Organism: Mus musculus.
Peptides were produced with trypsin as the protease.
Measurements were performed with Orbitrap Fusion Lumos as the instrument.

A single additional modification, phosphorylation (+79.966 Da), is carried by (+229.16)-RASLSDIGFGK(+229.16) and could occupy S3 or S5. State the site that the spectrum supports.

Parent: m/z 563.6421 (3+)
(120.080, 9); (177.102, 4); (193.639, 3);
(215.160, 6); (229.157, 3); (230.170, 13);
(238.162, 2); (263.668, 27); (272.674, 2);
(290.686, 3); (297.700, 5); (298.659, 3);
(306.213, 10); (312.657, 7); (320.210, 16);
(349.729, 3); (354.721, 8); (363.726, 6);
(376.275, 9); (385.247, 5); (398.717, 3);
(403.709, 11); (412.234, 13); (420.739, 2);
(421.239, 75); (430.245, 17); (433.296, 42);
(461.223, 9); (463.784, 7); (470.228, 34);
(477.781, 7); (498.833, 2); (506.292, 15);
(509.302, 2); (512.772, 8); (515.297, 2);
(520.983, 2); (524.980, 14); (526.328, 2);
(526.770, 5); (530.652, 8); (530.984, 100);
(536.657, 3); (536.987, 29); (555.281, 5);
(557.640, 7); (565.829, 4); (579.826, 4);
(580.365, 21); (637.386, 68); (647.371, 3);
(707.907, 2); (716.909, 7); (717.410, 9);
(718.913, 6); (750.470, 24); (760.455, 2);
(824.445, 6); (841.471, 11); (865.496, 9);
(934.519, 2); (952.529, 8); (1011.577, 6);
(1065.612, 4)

The position is S3, as in (+229.16)-RAS(+79.97)LSDIGFGK(+229.16). b3²⁺ at 312.657, y7 at 952.529 and y8 at 1065.612 can be matched with the modification on S3, but not with it on S5.

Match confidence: 0.99
Matched peaks: 120.080: F immonium; 193.639: b1²⁺; 229.157: b2²⁺; 230.170: cleaved tag; 263.668: b3-H3PO4²⁺; 290.686: y3²⁺; 312.657: b3²⁺; 320.210: b4-H3PO4²⁺; 363.726: b5-H3PO4²⁺; 376.275: y1; 403.709: b5-H2O²⁺; 421.239: b6-H3PO4²⁺; 433.296: y2; 461.223: b6-H2O²⁺; 470.228: b6²⁺; 477.781: b7-H3PO4²⁺; 506.292: b8-H3PO4²⁺; 526.328: b3-H3PO4; 526.770: b7²⁺; 530.984: p-H3PO4³⁺; 555.281: b8²⁺; 557.640: p-H2O³⁺; 579.826: b9-H3PO4²⁺; 580.365: y3; 637.386: y4; 750.470: y5; 841.471: b6-H3PO4; 865.496: y6; 934.519: y7-H2O; 952.529: y7; 1011.577: b8-H3PO4; 1065.612: y8